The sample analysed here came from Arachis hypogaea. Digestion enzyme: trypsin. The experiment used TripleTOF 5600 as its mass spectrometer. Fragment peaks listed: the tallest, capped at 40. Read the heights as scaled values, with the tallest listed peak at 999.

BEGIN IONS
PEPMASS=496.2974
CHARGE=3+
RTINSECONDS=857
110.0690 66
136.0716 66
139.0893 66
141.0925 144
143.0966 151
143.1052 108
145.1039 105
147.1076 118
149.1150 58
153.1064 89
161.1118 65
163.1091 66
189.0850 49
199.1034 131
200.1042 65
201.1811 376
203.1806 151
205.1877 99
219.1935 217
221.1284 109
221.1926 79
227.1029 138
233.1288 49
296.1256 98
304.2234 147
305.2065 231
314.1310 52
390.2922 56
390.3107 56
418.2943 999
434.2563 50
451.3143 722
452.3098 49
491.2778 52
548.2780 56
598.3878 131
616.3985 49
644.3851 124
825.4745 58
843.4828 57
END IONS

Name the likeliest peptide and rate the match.
[iTRAQ8plex]-LPESGTFK[iTRAQ8plex]
Match probability: 0.99

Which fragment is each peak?
internal PES 314.1310
a1+ 390.2922
b1+ 418.2943
y1+ 451.3143
y2+ 598.3878
a3+ 616.3985
b3+ 644.3851
y5-H2O+ 825.4745
y5+ 843.4828

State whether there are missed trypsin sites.
Zero missed sites.